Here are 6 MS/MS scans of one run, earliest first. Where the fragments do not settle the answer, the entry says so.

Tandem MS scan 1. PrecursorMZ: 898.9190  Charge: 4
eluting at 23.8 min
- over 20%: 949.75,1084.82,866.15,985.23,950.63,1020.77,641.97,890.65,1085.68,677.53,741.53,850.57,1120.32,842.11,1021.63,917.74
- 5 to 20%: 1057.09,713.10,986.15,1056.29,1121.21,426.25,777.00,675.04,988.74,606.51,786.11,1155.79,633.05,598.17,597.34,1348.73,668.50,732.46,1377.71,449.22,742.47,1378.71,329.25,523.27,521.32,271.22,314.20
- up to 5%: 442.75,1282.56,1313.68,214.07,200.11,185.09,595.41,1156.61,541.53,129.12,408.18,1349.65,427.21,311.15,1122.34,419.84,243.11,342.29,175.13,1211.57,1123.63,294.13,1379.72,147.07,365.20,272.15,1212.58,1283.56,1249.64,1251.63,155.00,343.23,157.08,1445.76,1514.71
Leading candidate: SSGPPPPSGSSGSEAAAGAAAPASQ[+0.9840]HPATGTGAVQTEAM[+15.9949]K
Confidence in the match: medium, 70%
Other possibilities: SSGPPPPSGSSGSEAAAGAAAPASQHPATGTGAVQTEAM[+15.9949]K with an M+1 precursor - very low, 20%
Fragment annotation, taking the likeliest candidate: 1084.82 [y(23)++] | 866.15 [y(17)++] | 985.23 [y(20)++] | 1020.77 [y(21)++] | 641.97 [b(15)++] | 677.53 [b(16)++] | 741.53 [b(18)++ or y(24)-H2O+++] | 1120.32 [y(24)++] | 713.10 [b(17)++] | 426.25 [b(5)] | 777.00 [b(19)++] | 606.51 [b(14)++] | 1377.71 [y(14)] | 1378.71 [y(14) M+1] | 329.25 [b(4)] | 523.27 [b(6)] | 1282.56 [b(15)] | 214.07 [b(3)-H2O] | 595.41 [y(5)] | 129.12 [y(1)-H2O] | 408.18 [b(5)-H2O] | 427.21 [b(5) M+1] | 311.15 [b(4)-H2O] | 175.13 [b(2)] | 1211.57 [b(14)] | 294.13 [y(2)] | 365.20 [y(3)] | 1212.58 [b(14) M+1] | 1283.56 [b(15) M+1] | 157.08 [b(2)-H2O] | 1514.71 [y(15)]

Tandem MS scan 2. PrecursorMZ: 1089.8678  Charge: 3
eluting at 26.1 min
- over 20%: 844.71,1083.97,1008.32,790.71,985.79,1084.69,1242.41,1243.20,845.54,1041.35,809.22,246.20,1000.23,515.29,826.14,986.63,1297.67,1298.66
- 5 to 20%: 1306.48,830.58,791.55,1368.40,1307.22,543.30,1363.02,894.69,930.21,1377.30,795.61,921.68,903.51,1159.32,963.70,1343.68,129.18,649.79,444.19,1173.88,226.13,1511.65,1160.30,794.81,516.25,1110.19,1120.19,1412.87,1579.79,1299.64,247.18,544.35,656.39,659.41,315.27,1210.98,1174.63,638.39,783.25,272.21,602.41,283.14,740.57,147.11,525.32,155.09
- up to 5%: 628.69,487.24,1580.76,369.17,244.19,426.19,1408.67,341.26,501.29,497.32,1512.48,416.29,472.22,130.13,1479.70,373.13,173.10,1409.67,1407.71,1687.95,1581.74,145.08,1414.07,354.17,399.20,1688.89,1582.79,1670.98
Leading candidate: ATAAEVLKHQEETAHAPGQ[+0.9840]PLHCSTGSPGDVK
Confidence in the match: low, 40%
Other possibilities: ATAAEVLKHQEETAHAPGQPLHCSTGSPGDVK with an M+1 precursor - very low, 25%; other - very low, 35%
Either deamidation, or the instrument picked a heavier isotope.
Fragment annotation, taking the likeliest candidate: 844.71 [b(16)++] | 1083.97 [parent-H2O+++] | 1008.32 [b(30)+++] | 790.71 [y(16)++] | 1242.41 [y(24)++] | 1041.35 [b(31)+++] | 809.22 [b(15)++] | 246.20 [y(2)] | 515.29 [y(5)] | 1297.67 [y(13)] | 1298.66 [y(13) M+1] | 1306.48 [y(25)++] | 1368.40 [b(27)-H2O++] | 543.30 [b(6)] | 1363.02 [y(26)++] | 894.69 [y(18)++] | 930.21 [y(19)++] | 1377.30 [b(27)++] | 903.51 [b(9)-H2O] | 129.18 [y(1)-H2O] | 649.79 [y(13)++] | 444.19 [b(5)] | 1173.88 [y(23)++] | 226.13 [b(3)-H2O] | 1511.65 [b(30)++] | 516.25 [y(5) M+1] | 1110.19 [y(22)++] | 1412.87 [y(27)++] | 656.39 [b(7)] | 659.41 [y(7)] | 315.27 [b(4)] | 638.39 [b(7)-H2O] | 602.41 [y(6)] | 147.11 [y(1)] | 155.09 [b(2)-H2O] | 244.19 [b(3)] | 426.19 [b(5)-H2O] | 497.32 [y(5)-H2O] | 1479.70 [b(14)] | 173.10 [b(2)] | 1687.95 [b(16)] | 145.08 [a(2)] | 1688.89 [b(16) M+1]

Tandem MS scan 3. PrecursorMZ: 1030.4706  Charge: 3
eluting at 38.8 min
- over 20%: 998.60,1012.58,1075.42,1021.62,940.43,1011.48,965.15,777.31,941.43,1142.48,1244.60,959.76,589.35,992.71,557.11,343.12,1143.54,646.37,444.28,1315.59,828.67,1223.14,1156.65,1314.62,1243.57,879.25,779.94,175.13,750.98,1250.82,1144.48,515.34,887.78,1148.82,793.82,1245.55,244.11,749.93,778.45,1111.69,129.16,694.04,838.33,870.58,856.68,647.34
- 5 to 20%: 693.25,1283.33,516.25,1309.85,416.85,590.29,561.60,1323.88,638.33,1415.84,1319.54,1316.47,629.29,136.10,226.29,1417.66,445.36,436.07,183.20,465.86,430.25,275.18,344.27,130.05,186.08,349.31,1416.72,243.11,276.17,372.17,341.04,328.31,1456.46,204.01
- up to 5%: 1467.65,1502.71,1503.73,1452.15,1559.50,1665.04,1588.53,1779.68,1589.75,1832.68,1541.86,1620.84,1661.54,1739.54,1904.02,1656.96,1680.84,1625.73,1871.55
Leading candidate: DKAHHPLSGSPEENSSTATMAYMMATPAR with an M+1 precursor
Confidence in the match: high, 98%
Bond coverage: 18 of 28
Fragment annotation: 1012.58 [b(10)-H2O] | 1075.42 [b(21)++] | 940.43 [y(8)] | 1011.48 [y(9)] | 965.15 [b(19)-H2O++] | 777.31 [y(7)] | 941.43 [y(8) M+1] | 1142.48 [y(10)] | 589.35 [b(5)] | 343.12 [y(3)] | 1143.54 [y(10) M+1] | 646.37 [y(6)] | 444.28 [y(4)] | 1156.65 [b(22)++] | 1314.62 [y(12)] | 1243.57 [y(11)] | 175.13 [y(1)] | 1250.82 [y(24)++] | 515.34 [y(5)] | 887.78 [b(17)++] | 793.82 [b(15)++] | 244.11 [b(2)] | 778.45 [y(7) M+1] | 647.34 [y(6) M+1] | 693.25 [b(13)++ or b(20)+++] | 590.29 [b(5) M+1] | 1415.84 [y(13)] | 1319.54 [y(25)++] | 629.29 [y(6)-NH3 or b(12)++] | 136.10 [Imm-Y] | 445.36 [y(4) M+1] | 1416.72 [y(13) M+1] | 1502.71 [y(14)] | 1503.73 [y(14) M+1] | 1589.75 [y(15)] | 1832.68 [y(17)]

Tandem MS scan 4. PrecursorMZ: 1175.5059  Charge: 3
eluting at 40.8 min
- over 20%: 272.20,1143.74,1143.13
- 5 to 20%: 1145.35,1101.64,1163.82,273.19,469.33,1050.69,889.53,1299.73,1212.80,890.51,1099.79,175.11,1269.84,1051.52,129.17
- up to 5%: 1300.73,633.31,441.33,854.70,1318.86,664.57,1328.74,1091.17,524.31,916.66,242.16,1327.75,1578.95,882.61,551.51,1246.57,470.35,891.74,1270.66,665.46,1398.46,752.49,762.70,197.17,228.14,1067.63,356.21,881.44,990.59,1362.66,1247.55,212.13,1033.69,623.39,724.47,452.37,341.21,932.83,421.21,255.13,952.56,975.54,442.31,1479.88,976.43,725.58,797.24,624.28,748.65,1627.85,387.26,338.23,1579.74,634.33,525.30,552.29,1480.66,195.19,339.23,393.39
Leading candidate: KVQIPVSHPDPEPVS[+79.9663]DNEDDSYDEEVHDPR
Confidence in the match: fairly high, 95%
Precursor error: -2.7 ppm; Bond coverage: 14 of 29
Fragment annotation: 272.20 [y(2)] | 1143.13 [parent-H3PO4+++] | 1101.64 [b(10)] | 1163.82 [y(19)++ or y(20)-H3PO4++] | 469.33 [b(4)] | 1050.69 [y(18)-H3PO4++ or y(17)++] | 889.53 [b(8)] | 1299.73 [a(12)] | 890.51 [b(8) M+1] | 175.11 [y(1)] | 854.70 [b(16)-H3PO4++] | 664.57 [b(12)++] | 1091.17 [b(20)-H3PO4++] | 524.31 [y(4)] | 1327.75 [b(12)] | 551.51 [b(10)++] | 1246.57 [y(10)] | 470.35 [b(4) M+1] | 665.46 [b(6)] | 752.49 [b(7)] | 228.14 [b(2)] | 356.21 [b(3)] | 881.44 [y(7)] | 1247.55 [y(10) M+1] | 1033.69 [b(19)-H3PO4++] | 623.39 [y(5)] | 724.47 [a(7)] | 452.37 [b(4)-NH3] | 525.30 [y(4) M+1]

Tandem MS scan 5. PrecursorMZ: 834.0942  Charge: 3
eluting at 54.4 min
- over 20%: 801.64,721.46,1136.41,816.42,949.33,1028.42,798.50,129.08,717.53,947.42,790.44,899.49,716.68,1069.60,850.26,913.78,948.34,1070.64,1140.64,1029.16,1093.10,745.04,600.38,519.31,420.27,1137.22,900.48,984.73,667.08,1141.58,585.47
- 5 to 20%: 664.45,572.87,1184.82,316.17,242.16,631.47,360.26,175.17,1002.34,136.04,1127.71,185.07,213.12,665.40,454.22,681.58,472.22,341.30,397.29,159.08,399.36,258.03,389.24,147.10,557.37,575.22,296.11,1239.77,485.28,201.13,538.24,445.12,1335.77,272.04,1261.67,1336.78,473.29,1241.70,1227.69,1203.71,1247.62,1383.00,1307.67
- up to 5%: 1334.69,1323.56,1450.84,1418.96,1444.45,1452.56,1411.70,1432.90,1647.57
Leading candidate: MPSESAAQSLAVALPSQTRVDAN[+0.9840]R
Confidence in the match: low, 45%
Other possibilities: MPSESAAQSLAVALPSQ[+0.9840]TRVDANR - very low, 30%; MPSESAAQSLAVALPSQTRVDANR with an M+1 precursor - very low, 15%
Either deamidation, or the instrument picked a heavier isotope.
Fragment annotation, taking the likeliest candidate: 1136.41 [y(22)++] | 949.33 [y(18)++] | 1028.42 [y(20)++] | 790.44 [y(23)+++] | 850.26 [y(16)++] | 913.78 [y(17)++] | 1093.10 [y(21)++] | 572.87 [y(10)++] | 316.17 [b(3)] | 175.17 [y(1)] | 1002.34 [b(10)] | 1127.71 [y(22)-H2O++ or y(10)-NH3] | 557.37 [y(5)-H2O] | 575.22 [y(5)] | 201.13 [a(2)] | 538.24 [y(15)+++] | 445.12 [b(4)] | 272.04 [y(2)-H2O]

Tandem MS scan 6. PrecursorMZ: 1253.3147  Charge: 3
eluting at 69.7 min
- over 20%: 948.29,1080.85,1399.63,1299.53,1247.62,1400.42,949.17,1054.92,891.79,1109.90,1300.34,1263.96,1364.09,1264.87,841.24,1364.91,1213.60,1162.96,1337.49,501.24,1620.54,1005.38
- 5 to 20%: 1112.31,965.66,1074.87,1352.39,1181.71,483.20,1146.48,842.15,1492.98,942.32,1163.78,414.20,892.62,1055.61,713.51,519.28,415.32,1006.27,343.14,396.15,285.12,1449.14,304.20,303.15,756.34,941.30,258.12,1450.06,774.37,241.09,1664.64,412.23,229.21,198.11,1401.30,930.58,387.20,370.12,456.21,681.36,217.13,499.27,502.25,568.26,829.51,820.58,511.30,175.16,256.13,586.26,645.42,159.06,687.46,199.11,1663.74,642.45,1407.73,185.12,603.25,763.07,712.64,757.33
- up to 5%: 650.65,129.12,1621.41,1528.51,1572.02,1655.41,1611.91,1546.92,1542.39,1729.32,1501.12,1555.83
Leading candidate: GSASESPSASVAEATTTDVQ[+0.9840]VTPTALLQLDREQIRK
Confidence in the match: low, 40%
Other possibilities: GSASESPSASVAEATTTDVQVTPTALLQ[+0.9840]LDREQIRK - very low, 35%; other - very low, 25%
Positional isomers that this scan does not fully resolve.
Fragment annotation, taking the likeliest candidate: 1080.85 [y(30)+++] | 1399.63 [y(25)++] | 1299.53 [y(23)++] | 1247.62 [parent-H2O+++] | 1054.92 [y(18)++] | 891.79 [y(15)++] | 1109.90 [y(31)+++] | 1263.96 [y(22)++] | 1364.09 [y(24)++] | 841.24 [y(14)++] | 1213.60 [y(21)++ or b(14)-H2O] | 1162.96 [y(20)++] | 501.24 [b(6)-H2O] | 1620.54 [y(30)++] | 1181.71 [y(33)+++] | 1492.98 [y(27)++] | 942.32 [b(11)-H2O] | 414.20 [b(5)-H2O] | 519.28 [b(6)] | 285.12 [b(4)-H2O or y(2)-H2O] | 1449.14 [y(26)++] | 303.15 [y(2) or b(4)] | 756.34 [b(9)-H2O] | 941.30 [y(16)++] | 774.37 [b(9)] | 198.11 [b(3)-H2O] | 930.58 [b(20)-H2O++] | 502.25 [b(6)-H2O M+1] | 829.51 [y(6)] | 1407.73 [b(29)++] | 757.33 [b(9)-H2O M+1] | 129.12 [y(1)-H2O] | 1528.51 [y(28)++] | 1572.02 [y(29)++]

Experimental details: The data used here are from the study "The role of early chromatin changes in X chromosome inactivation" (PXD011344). The specimen is from Mus musculus. Recorded for this sample: strain: TX1072 female embryonic stem cell line or derived clone; material: embryonic stem cell nuclear extract; extract: anti-FLAG immunoprecipitation, on-bead digest. The enzyme used for digestion was trypsin. The measurements used Orbitrap Fusion as the mass spectrometer and HCD for fragmentation. Low-resolution MS/MS; allow 0.5 m/z on fragment masses.